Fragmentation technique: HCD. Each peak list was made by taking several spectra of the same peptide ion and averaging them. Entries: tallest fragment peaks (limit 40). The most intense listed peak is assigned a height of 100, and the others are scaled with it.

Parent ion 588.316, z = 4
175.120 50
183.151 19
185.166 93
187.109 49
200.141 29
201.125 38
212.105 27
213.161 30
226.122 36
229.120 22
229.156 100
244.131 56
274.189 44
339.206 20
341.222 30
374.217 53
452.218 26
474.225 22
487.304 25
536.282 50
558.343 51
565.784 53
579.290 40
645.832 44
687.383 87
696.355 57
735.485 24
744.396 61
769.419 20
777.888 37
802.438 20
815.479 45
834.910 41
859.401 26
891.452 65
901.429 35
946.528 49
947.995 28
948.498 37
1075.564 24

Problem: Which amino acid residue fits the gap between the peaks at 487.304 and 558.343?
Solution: Spacing 71.039 -> alanine (A), residue mass 71.037.

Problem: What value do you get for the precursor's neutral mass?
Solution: 2349.235 Da. Working: subtract the proton mass 1.00728 from the m/z, then multiply by 4.

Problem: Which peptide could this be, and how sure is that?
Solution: VLDKILNYTNTEMKEAIAQR 0.99

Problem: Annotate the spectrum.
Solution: 185.166 -> a2; 687.383 -> y6; 891.452 -> y15++; 696.355 -> y12++; 244.131 -> internal-DK; 374.217 -> y3; 558.343 -> y5; 175.120 -> y1; 946.528 -> y8; 815.479 -> y7; 645.832 -> y11++; 834.910 -> y14++; 201.125 -> internal-LD-CO; 777.888 -> y13++; 948.498 -> y16++ isotope; 213.161 -> b2; 341.222 -> internal-ILN; 947.995 -> y16++; 487.304 -> y4; 1075.564 -> y9; 229.120 -> internal-LD